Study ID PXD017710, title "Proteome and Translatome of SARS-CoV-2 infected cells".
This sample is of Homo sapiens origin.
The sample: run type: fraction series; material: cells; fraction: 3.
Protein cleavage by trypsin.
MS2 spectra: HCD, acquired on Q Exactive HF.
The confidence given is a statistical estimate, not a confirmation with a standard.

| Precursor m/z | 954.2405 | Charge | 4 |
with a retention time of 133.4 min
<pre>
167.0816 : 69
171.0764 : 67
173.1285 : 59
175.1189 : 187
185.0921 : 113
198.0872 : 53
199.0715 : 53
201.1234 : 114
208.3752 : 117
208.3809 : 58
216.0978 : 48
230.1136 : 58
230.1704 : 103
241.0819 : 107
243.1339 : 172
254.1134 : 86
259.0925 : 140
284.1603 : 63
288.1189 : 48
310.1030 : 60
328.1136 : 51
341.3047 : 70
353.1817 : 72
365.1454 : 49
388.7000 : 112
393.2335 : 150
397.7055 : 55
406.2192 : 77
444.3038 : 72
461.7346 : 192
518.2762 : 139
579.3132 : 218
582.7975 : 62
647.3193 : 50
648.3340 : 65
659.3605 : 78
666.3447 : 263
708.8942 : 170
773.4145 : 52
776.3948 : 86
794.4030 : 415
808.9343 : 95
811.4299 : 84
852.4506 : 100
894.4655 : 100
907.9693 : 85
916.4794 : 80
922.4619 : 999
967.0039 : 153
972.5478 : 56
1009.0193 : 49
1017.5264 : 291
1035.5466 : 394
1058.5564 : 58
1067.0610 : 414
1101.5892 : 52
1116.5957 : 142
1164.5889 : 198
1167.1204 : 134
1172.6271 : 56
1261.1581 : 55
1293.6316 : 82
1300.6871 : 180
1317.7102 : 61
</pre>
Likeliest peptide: (+229.16)-YWSQQIEESTTVVTTQSAEVGAAETTLTELRR
Probability: 99%
Precursor error: +1.5 ppm
Backbone bonds with an ion: 21 of 31
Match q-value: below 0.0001
Protein's organism: Homo sapiens
Precursor neutral mass: 3812.933 Da
Fragment annotation: {"internal TV-CO": 173.13, "y_1": 175.12, "internal SQ-H2O": 198.09, "internal TV": 201.12, "internal SQ": 216.10, "internal TQ": 230.11, "whole tag": 230.17, "internal EE-H2O": 241.08, "internal IE": 243.13, "internal EE": 259.09, "internal SAE": 288.12, "b_1": 393.23, "y_3": 444.30, "b_2": 579.31, "b_3-H2O": 648.33, "y_12(2+)": 659.36, "b_3": 666.34, "y_13(2+)": 708.89, "y_14(2+)": 773.41, "b_4-H2O": 776.39, "b_4": 794.40, "y_15(2+)": 808.93, "y_16(2+)": 852.45, "a_5": 894.47, "y_17-NH3(2+)": 907.97, "y_17(2+)": 916.48, "b_5": 922.46, "y_18(2+)": 967.00, "y_8-NH3": 972.55, "y_19-NH3(2+)": 1009.02, "y_19(2+)": 1017.53, "b_6": 1035.55, "y_20-NH3(2+)": 1058.56, "y_20(2+)": 1067.06, "y_9-NH3": 1101.59, "y_21(2+)": 1116.60, "b_7": 1164.59, "y_22(2+)": 1167.12, "y_10-NH3": 1172.63, "y_24(2+)": 1261.16, "b_8": 1293.63, "y_12-NH3": 1300.69, "y_12": 1317.71}